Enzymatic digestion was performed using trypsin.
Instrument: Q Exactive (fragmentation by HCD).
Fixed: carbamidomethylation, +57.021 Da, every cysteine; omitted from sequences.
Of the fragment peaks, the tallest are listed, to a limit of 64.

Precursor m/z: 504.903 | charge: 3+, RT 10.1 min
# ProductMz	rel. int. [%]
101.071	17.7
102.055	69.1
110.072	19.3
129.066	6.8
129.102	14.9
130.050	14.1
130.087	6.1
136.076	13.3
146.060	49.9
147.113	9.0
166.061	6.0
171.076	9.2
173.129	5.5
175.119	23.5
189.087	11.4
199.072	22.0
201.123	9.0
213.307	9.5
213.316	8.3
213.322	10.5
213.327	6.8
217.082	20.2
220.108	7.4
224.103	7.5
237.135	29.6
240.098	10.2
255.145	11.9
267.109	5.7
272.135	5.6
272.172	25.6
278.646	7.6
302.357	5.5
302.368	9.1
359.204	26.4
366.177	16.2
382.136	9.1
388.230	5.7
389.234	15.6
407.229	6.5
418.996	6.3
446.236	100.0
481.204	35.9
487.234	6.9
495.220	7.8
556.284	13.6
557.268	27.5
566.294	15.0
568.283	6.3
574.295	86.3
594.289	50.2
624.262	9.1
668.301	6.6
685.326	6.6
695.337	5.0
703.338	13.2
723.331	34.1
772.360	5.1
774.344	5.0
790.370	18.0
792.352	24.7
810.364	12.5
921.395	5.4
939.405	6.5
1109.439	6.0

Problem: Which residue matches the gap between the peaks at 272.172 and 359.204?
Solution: A residue mass of 87.032, that of serine (S), matches the observed gap of 87.032.

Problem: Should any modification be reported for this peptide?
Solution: Modified: yes (deamidation on Q8).

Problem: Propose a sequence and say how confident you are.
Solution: VHEDIESQ(deam)QSSPR
Confidence: 99%

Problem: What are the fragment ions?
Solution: y1 at 175.119 | y2 at 272.172 | y3 at 359.204 | y4 at 446.236 | y5 at 574.295 | y6 at 703.338 | y7 at 790.370 | b2 at 237.135 | b3 at 366.177 | b4 at 481.204 | b5 at 594.289 | b6 at 723.331 | b7 at 810.364 | b8 at 939.405 | y2-17 at 255.145 | y5-18 at 556.284 | y5-17 at 557.268 | y5-18^2 at 278.646 | y6-18 at 685.326 | y7-18 at 772.360 | b7-18 at 792.352 | b8-18 at 921.395 | a5 at 566.294 | a6 at 695.337 | internal ES-28 at 189.087 | internal ES-18 at 199.072 | internal ES at 217.082 | internal HE at 267.109 | internal HED at 382.136 | internal HEDI at 495.220 | Imm-Q at 101.071 | Imm-E at 102.055 | Imm-H at 110.072

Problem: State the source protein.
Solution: Uncharacterized protein (C3928_03090, A0A2S6F5W9), residues 479 to 491; the same sequence is also encoded elsewhere (other genes: 1).

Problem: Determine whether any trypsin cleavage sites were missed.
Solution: Zero missed sites.

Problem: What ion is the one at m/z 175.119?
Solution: The signal at m/z 175.119 corresponds to y1, namely the last residue (R), charge 1+.